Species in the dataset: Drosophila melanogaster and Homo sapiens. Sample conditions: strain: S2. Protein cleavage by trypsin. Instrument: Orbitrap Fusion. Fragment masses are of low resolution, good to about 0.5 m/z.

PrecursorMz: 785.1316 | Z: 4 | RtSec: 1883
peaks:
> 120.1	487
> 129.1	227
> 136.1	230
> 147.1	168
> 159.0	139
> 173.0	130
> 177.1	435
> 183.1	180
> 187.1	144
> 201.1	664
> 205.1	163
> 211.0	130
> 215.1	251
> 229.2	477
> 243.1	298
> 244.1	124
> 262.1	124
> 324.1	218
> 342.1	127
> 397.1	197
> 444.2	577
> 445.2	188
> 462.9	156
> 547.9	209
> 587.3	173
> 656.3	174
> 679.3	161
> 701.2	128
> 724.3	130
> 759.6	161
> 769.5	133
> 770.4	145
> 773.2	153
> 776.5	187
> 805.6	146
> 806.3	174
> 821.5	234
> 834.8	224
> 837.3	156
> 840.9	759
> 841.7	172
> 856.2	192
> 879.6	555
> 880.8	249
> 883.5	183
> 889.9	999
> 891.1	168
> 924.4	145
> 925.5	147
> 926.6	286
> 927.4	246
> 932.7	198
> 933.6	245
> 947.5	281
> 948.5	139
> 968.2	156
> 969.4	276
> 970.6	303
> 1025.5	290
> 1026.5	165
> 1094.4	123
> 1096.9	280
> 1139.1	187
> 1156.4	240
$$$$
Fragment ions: 889.9 y24^3+ | 840.9 y23^3+ | 201.1 a2 | 120.1 imm. F | 229.2 b2 | 970.6 y26^3+ | 1025.5 y18^2+ | 136.1 imm. Y | 129.1 y1-18 | 324.1 b3-18 | 547.9 y10^2+ | 1139.1 y20^2+ | 883.5 b16^2+ | 587.3 y5 | 147.1 y1 | 462.9 y8^2+ | 837.3 y7 or y15^2+ | 968.2 y17^2+ | 773.2 y14^2+ | 924.4 y8 | 211.0 b2-18 | 342.1 b3 or y3-18
Candidate: EVIEFGGENIDFDKDGYN(deam)GLSHLINNVK - 0.90
Molecular formula: C139H209N35O48
Mass error: -0.5 ppm
Explained intensity: 43%
Cleavages seen: 12 of 27
Species: Drosophila melanogaster
Neutral mass: 3136.497 Da